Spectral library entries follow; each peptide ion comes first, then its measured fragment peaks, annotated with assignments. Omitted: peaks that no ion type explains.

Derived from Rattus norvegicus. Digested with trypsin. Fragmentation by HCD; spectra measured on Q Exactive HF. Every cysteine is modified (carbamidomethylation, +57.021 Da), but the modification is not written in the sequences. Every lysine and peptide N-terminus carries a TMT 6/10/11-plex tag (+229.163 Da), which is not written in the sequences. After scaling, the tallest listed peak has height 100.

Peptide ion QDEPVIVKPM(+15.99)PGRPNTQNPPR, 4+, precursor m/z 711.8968
175.1192 3 y1
230.1704 7 tag ion
352.1968 2 y3-17
358.2285 1 b1
369.2262 1 y3
473.2563 6 b2
602.2994 6 b3
641.3729 2 b13^3+
684.4226 11 b8^2+
695.8983 74 parent-64^4+
696.1466 100 parent-64^4+ isotope
707.3738 8 y13-64^2+
707.6452 3 parent-17^4+
739.3719 5 y13^2+
748.4281 3 y18^3+
788.0992 1 b17^3+
791.4360 2 y19^3+
798.4229 4 b5
806.4634 1 b10^2+
826.1175 2 b18^3+
826.4549 4 b18^3+ isotope
911.5010 2 b6
923.4736 4 y8
1010.5854 1 b7
Estimated probability: 0.99